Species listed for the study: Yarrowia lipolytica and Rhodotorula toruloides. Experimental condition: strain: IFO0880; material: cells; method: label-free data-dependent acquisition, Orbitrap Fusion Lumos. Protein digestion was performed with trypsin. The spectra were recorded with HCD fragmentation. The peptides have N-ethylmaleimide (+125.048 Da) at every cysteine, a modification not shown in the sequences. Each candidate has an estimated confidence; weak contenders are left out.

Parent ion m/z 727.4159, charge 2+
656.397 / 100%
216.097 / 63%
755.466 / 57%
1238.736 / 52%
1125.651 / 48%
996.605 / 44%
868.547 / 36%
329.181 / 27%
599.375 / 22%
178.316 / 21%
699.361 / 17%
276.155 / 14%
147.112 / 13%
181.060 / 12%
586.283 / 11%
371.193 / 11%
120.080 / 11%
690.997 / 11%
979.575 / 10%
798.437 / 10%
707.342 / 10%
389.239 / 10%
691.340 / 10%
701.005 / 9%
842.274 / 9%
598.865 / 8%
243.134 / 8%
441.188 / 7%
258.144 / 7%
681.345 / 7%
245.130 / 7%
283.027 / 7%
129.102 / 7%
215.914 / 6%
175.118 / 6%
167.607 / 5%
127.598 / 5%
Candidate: SQLEQLVGPLIQ(+0.98)K (very strong, 99%)
Chemical formula: C65H112N16O21
Precursor error: -1.1 ppm
Share of listed intensity explained: 79%
Bond coverage: 10 of 12
Order not shown by the fragments: S1-Q2, P9-L10
Explained peaks: 147.11 (y1+), 276.16 (y2+), 389.24 (y3+), 599.38 (y5+), 656.40 (y6+), 755.47 (y7+), 868.55 (y8+), 996.61 (y9+), 1125.65 (y10+), 1238.74 (y11+), 216.10 (b2+), 329.18 (b3+), 586.28 (b5+), 699.36 (b6+), 798.44 (b7+), 129.10 (y1-H2O+), 258.14 (y2-H2O+), 979.58 (y9-NH3+), 243.13 (int(LE)), 371.19 (int(QLE))